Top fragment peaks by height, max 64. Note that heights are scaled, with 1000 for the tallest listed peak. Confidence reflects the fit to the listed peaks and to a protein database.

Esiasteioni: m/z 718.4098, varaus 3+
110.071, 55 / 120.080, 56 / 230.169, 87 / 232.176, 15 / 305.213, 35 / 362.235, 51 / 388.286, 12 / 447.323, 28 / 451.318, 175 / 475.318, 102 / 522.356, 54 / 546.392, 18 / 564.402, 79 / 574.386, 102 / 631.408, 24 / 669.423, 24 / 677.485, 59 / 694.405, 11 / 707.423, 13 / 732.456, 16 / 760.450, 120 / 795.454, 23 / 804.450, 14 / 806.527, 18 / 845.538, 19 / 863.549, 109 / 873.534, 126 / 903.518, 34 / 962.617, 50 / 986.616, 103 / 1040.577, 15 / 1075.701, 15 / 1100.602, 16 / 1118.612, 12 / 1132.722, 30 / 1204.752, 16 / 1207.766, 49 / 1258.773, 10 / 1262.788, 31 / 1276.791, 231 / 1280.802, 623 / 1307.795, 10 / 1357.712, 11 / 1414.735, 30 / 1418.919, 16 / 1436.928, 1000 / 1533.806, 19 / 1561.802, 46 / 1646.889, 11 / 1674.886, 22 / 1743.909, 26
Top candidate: [+304.2071]-ELFTHVSVLENEK[+304.2071]
Estimated probability: 0.90
PTMs: a TMTpro tag on the N-terminus and a TMTpro tag on K13 | Calculated monoisotopic mass: 2152.2025 Da | Mass error: +2.3 ppm | Explained intensity: 10% | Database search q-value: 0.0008 | Residues the ladder does not order: E1-F3, H5-S7, V8-E12
Interpreted peaks: 110.07 (immonium H), 120.08 (immonium F), 305.21 (intact tag), 451.32 (y1), 694.41 (b3), 795.45 (b4), 1100.60 (b7-18), 1118.61 (b7)

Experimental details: Proteins were subjected to digestion with trypsin. Acquisition instrument: Orbitrap Exploris 480. Peaks come from MaxQuant's processed lists, in which most multiply charged fragments are given as 1+.